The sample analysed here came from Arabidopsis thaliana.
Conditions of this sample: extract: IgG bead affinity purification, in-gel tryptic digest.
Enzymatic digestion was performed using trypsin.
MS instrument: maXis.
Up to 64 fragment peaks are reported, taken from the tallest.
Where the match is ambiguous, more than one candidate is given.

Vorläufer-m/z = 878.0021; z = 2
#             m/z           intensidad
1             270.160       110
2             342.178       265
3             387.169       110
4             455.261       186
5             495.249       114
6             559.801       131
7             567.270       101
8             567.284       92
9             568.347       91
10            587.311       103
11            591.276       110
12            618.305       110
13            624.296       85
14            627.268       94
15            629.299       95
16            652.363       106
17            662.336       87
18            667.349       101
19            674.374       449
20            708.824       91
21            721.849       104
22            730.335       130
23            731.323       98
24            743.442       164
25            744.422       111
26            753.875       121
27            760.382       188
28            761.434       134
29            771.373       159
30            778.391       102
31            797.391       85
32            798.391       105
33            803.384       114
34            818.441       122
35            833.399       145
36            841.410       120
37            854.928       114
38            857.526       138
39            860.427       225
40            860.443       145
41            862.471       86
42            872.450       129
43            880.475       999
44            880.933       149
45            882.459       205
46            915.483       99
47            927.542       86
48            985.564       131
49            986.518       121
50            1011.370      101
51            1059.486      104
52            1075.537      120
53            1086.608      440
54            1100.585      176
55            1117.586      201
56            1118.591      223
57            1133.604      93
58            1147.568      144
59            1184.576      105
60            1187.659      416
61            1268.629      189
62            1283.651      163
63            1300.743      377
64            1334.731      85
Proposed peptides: {"VQNILTTELPLLASSR": "90%"}
Modified residues: none | Error: -2.4 ppm | Intensity explained: 23% | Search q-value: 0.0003 | Precursor neutral mass: 1753.990 Da | Stretches of unproven order: V1-N3, E8-L9, P10-R16
Explained peaks: b3 342.178 | b4 455.261 | b5 568.347 | b6-NH3 652.363 | y7 743.442 | b8-NH3 882.459 | y9 985.564 | y10 1086.608 | y11 1187.659 | y12 1300.743